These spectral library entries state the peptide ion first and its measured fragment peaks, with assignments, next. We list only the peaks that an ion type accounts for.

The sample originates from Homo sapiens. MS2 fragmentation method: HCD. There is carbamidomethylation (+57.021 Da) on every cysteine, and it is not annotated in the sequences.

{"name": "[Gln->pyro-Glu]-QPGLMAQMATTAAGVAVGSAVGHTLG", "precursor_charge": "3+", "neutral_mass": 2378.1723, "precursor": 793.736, "mz": [110.07, 171.11, 195.09, 200.10, 209.09, 228.14, 239.11, 278.13, 296.14, 331.14, 351.20, 379.20, 409.22, 427.23, 466.24, 482.25, 484.25, 510.24, 581.28, 583.33, 654.36, 705.37, 709.34, 723.38, 741.39, 780.40, 798.41, 840.38, 879.47, 897.48, 911.42, 950.51, 968.52, 1067.59, 1095.51, 1124.61, 1166.54, 1195.65], "intensity": [34, 34, 60, 55, 64, 46, 41, 31, 53, 76, 725, 1000, 73, 82, 92, 99, 129, 583, 230, 88, 55, 56, 121, 78, 73, 150, 296, 157, 49, 143, 69, 42, 164, 32, 33, 97, 43, 51], "ion": ["imm. H", "y2-H2O", "internal GH", "internal AQ", "b2", "internal AGV", "internal HT", "internal GHT-H2O", "internal GHT", "internal MAQ", "a4", "b4", "y4-H2O", "y4", "y5-H2O", "a5", "y5", "b5", "b6", "y6", "y7", "y23^3", "b7", "y8-H2O", "y8", "y9-H2O", "y9", "b8", "y10-H2O", "y10", "b9", "y11-H2O", "y11", "y12", "b11-H2O", "y13", "b12-H2O", "y14"]}
Assignment confidence: 99%